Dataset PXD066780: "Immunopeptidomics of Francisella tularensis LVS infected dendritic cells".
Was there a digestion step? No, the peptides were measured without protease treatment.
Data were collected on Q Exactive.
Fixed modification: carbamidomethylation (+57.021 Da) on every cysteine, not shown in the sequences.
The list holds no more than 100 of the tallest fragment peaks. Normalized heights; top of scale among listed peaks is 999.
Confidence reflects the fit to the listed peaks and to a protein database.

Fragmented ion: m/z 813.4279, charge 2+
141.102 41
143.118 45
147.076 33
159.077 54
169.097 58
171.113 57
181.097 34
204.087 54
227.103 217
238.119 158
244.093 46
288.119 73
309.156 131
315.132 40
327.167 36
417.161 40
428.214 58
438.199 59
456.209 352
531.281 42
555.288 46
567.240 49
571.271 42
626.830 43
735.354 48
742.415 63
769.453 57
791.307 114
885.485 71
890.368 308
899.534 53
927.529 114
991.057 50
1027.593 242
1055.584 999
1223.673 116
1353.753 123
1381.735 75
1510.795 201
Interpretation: AVSELLRSAQPASAEP
Confidence: fairly high, 90%
Competing matches: n/a
Modified residues: none
Precursor error: -0.5 ppm
Intensity explained: 68%
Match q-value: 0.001
Protein match: Talin-1 (Tln1, P26039)
Protein positions: 618-633
Protein's organism: Mus musculus
Order not fixed by the main ion series: A1-V2, S3-R7, S8-A9, P11-A12, S13-A14
Marked peaks: int. PA-CO at 141.102 | a2 at 143.118 | int. SA at 159.077 | int. PA at 169.097 | b2 at 171.113 | y2-H2O at 227.103 | int. SAE at 288.119 | int. PASA at 327.167 | y5-H2O at 456.209 | y11-NH3++ at 555.288 | y6 at 571.271 | b7 at 769.453 | a9 at 899.534 | b9 at 927.529 | a10 at 1027.593 | b10 at 1055.584 | b12 at 1223.673 | a14 at 1353.753 | b14 at 1381.735 | b15 at 1510.795